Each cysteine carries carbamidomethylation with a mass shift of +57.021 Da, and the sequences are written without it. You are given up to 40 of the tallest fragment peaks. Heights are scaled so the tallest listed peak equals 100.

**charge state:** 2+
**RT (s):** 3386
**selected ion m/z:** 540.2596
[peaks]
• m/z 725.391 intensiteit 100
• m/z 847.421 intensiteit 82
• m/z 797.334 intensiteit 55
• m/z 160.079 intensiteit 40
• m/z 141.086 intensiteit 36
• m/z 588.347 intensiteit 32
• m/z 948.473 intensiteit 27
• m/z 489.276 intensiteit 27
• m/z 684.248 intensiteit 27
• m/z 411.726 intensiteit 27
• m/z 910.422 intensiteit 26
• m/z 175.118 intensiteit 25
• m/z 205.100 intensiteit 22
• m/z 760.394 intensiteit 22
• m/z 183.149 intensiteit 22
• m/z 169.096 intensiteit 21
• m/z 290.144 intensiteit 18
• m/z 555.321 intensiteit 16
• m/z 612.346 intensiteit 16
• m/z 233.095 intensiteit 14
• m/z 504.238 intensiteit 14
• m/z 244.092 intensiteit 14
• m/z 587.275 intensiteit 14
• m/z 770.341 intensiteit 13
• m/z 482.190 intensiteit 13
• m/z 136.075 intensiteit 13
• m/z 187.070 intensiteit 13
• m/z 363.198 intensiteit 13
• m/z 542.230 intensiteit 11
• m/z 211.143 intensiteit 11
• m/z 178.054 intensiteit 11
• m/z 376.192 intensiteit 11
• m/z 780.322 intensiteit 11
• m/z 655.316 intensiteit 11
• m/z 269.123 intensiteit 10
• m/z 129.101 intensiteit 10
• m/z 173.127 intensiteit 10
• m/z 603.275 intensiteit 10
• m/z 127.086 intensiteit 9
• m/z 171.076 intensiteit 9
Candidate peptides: {"MTSGDVLSNR": 0.99}
Matched intensity: 30%; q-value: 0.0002; Species: Homo sapiens; Stretches of unproven order: G4-D5, S8-N9
Fragment assignments: 847.421 y_8 | 588.347 y_5 | 948.473 y_9 | 489.276 y_4 | 175.118 y_1 | 205.100 a_2 | 760.394 y_7 | 233.095 b_2 | 376.192 y_3

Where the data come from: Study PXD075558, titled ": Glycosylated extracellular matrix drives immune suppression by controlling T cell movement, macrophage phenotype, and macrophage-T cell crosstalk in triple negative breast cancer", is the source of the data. Organism(s): Homo sapiens. Proteolysis was carried out with trypsin. Measured on Q Exactive.